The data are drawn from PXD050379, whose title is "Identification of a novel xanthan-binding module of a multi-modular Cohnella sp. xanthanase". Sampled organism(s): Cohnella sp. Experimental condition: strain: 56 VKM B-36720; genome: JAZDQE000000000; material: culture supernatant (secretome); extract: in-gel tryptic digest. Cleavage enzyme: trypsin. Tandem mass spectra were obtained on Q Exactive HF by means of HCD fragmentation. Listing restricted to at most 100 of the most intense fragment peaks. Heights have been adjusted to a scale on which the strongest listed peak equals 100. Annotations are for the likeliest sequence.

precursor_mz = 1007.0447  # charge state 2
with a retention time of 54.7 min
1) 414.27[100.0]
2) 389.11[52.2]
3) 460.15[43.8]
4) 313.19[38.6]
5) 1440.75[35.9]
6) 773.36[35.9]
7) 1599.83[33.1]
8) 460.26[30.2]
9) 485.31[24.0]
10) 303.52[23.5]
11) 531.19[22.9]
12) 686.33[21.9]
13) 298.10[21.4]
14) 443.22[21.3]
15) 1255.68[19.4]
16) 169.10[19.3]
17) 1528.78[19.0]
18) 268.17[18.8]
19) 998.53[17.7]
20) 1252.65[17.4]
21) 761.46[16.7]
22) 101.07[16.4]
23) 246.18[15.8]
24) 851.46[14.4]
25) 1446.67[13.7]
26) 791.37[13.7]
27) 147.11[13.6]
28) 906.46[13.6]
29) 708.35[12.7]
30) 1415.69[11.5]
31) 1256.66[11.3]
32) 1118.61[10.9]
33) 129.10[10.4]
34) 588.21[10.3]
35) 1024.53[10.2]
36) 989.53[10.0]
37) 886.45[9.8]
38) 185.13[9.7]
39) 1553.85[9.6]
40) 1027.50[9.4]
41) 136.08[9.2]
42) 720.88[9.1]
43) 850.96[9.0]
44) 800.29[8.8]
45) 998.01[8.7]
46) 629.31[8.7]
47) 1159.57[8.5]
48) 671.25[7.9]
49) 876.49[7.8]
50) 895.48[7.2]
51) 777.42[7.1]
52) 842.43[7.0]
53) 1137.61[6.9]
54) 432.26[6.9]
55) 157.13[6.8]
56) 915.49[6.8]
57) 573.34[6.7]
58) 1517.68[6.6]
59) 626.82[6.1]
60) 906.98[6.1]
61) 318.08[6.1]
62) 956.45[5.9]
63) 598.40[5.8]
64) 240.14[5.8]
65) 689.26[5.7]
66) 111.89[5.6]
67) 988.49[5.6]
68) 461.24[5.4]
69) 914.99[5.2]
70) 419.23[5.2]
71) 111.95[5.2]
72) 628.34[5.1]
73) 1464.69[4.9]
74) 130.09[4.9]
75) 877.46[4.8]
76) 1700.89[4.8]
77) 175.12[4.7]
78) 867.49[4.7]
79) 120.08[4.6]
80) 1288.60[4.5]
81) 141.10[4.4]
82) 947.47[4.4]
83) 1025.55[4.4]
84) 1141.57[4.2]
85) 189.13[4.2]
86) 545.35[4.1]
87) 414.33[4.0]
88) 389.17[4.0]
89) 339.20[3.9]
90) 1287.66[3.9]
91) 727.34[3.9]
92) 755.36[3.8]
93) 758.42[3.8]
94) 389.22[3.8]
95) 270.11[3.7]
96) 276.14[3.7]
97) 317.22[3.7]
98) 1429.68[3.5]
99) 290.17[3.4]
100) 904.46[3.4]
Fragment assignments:
  147.11 y1
  246.18 y2
  317.22 y3
  414.27 y4
  485.31 y5
  598.40 y6
  761.46 y7
  876.49 y8
  1118.61 y10
  1255.68 y11
  628.34 y11(2+)
  1440.75 y13
  720.88 y13(2+)
  1553.85 y14
  777.42 y14(2+)
  1700.89 y15
  850.96 y15(2+)
  914.99 y16(2+)
  185.13 b2
  313.19 b3
  460.26 b4
  573.34 b5
  758.42 b7
  895.48 b8
  1024.53 b9
  1137.61 b10
  1252.65 b11
  626.82 b11(2+)
  1415.69 b12
  708.35 b12(2+)
  1528.78 b13
  1599.83 b14
  129.10 y1-H2O
  130.09 y1-NH3
  906.46 y16-NH3(2+)
  443.22 b4-NH3
  877.46 b8-H2O
  157.13 a2
  432.26 a4
  545.35 a5
  867.49 a8
  998.53 precursor-NH3(2+)
  141.10 internal AP-CO
  169.10 internal AP
  240.14 internal APA
  268.17 internal PAV
  276.14 internal QF
  339.20 internal APAV
  389.22 internal LQF
  101.07 immonium Q
  120.08 immonium F
  136.08 immonium Y
  851.46 y15(2+) 13C
  915.49 y16(2+) 13C
Ranked matches:
  ALQFIGQHEIDYLAPAVK | 0.99
Elemental formula: C94H145N23O26 | Calculated monoisotopic mass: 2012.0731 Da | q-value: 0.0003 | Residues the ladder does not order: A1-L2, G6-Q7